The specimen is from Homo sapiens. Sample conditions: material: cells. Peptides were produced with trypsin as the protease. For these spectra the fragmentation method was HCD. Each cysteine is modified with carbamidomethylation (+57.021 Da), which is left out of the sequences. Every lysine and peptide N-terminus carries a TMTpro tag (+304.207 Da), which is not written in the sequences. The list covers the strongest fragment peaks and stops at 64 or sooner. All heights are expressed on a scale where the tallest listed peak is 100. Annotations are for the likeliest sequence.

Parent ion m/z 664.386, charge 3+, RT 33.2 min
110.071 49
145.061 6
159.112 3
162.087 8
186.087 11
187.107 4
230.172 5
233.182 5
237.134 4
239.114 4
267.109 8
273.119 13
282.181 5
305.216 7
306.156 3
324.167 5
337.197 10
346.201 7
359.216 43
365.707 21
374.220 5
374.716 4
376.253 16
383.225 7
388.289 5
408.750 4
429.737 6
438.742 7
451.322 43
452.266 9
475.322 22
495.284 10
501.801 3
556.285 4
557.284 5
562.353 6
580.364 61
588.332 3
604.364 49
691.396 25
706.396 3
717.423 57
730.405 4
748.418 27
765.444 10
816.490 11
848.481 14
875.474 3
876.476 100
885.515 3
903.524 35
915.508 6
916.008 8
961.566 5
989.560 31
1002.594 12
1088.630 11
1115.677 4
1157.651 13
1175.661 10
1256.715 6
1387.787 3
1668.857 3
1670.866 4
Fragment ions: 110.071 (Imm-H) | 145.061 (SG internal) | 159.112 (VS-CO internal) | 186.087 (GQ internal) | 187.107 (VS internal) | 237.134 (VH internal) | 239.114 (HE-CO internal) | 267.109 (HE internal) | 273.119 (SGQ internal) | 305.216 (tag ion) | 306.156 (SVH-H2O internal) | 324.167 (SVH internal) | 359.216 (y3++) | 376.253 (b1) | 408.750 (y4++) | 451.322 (y1) | 452.266 (y5++) | 475.322 (b2) | 501.801 (y6++) | 562.353 (y2-H2O) | 580.364 (y2) | 604.364 (b3) | 691.396 (b4) | 706.396 (b11++) | 717.423 (y3) | 730.405 (b5-H2O) | 748.418 (b5) | 816.490 (y4) | 848.481 (a6) | 876.476 (b6) | 885.515 (y5-H2O) | 903.524 (y5) | 961.566 (a7) | 989.560 (b7) | 1002.594 (y6) | 1088.630 (b8) | 1115.677 (y7) | 1157.651 (b9-H2O) | 1175.661 (b9) | 1256.715 (b10-H2O) | 1387.787 (y10)
Top candidate: AVESGQLVSVHEK
Match confidence: 99%
Could also be: none in contention
Mods: only the fixed ones
Matched intensity: 83%
Cleavages seen: 12 of 12
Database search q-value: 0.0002
Protein match: rRNA-processing protein UTP23 homolog (UTP23, Q9BRU9)
Species: Homo sapiens
Stretches of unproven order: none